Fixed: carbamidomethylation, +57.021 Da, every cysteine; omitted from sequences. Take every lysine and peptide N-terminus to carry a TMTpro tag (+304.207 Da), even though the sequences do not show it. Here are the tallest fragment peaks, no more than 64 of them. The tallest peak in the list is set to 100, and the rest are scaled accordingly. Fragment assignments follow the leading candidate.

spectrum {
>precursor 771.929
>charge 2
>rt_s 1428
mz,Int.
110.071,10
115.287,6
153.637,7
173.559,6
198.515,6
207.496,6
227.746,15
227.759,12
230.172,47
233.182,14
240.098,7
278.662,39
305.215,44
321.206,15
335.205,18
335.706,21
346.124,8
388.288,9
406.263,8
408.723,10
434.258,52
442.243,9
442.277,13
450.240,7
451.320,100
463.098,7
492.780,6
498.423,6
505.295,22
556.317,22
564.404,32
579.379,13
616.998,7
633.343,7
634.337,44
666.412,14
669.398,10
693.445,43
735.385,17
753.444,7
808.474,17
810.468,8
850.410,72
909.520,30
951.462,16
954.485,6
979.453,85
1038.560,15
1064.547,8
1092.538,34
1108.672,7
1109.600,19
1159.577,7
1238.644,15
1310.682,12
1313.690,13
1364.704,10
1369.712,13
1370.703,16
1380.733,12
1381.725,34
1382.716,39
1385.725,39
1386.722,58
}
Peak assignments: 305.215 -> cleaved tag; 346.124 -> internal ETD; 406.263 -> a1; 434.258 -> b1; 451.320 -> y1; 505.295 -> b2; 564.404 -> y2; 634.337 -> b3; 693.445 -> y3; 735.385 -> b4; 808.474 -> y4; 850.410 -> b5; 909.520 -> y5; 951.462 -> a6; 979.453 -> b6; 1038.560 -> y6; 1064.547 -> a7; 1092.538 -> b7; 1109.600 -> y7
Peptide matches:
  EAETDEIK (prob. 99%)
Modified residues: only the fixed ones; Molecular formula: C54[13C]14H113N11[15N]4O24; Monoisotopic mass: 1541.8434 Da; Share of listed intensity explained: 50%; Bonds covered: 7 of 7; From protein: RB1-inducible coiled-coil protein 1 (RB1CC1, Q8TDY2); Location: 1068-1075
Probable co-eluting peptide: HNLM(ox)TVEQNNGSSQK, charge 3, m/z 771.07; its peaks: 556.317 -> b2; 579.379 -> y2; 666.412 -> y3; 669.398 -> b3; 753.444 -> y4; 810.468 -> y5

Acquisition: Sample organism: Homo sapiens. Experimental condition: material: cells. Enzymatic digestion was performed using trypsin. The spectra were recorded with HCD fragmentation.